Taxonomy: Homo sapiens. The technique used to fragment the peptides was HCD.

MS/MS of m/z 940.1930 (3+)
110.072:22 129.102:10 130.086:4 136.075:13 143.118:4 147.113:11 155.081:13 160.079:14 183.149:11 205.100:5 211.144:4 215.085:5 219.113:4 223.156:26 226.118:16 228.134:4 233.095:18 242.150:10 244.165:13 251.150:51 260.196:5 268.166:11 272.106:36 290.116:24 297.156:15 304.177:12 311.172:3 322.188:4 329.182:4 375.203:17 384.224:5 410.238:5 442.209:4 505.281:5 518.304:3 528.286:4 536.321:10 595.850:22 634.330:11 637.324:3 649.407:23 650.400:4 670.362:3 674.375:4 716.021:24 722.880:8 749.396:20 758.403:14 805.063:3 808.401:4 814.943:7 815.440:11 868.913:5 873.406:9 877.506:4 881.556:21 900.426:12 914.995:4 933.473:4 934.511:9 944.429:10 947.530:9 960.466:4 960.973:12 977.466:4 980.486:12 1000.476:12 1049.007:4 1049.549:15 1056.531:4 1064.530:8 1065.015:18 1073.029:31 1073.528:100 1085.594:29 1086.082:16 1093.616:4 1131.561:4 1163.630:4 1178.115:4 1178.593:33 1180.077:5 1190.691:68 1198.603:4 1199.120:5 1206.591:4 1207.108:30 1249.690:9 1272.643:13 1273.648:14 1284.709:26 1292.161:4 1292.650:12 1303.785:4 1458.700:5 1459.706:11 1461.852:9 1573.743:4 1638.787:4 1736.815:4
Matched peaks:
147.113	y1 +K
244.165	y2 +P
881.556	y8
1093.616	y10 +PD
1190.691	y11 +P
595.850	y11^2
1303.785	y12 +L
1461.852	y14 +SA
914.995	y17^2 +HTE
1085.594	y20^2 +PML
1284.709	y24^2
251.150	b2 +HL
322.188	b3 +A
536.321	b5 +TL
649.407	b6 +L
877.506	b8 +PM
722.880	b13^2
758.403	b14^2 +A
814.943	b15^2 +L
129.102	y1-18
130.086	y1-17
304.177	b3-18
518.304	b5-18
670.362	b12-18^2
749.396	b14-18^2
223.156	a2
934.511	precursor-17^3
110.072	imm. H
815.440	b15^2 M+1
Proposed peptides:
1) HLATLLPMLHTESALPPDGRPTLLPK 99%
PTMs: none; Chemical formula: C128H212N34O35S; Precursor neutral mass: 2817.557 Da; Order taken from the database: H1-L2, T4-L5, P7-M8, H10-E12, P17-D18, G19-L24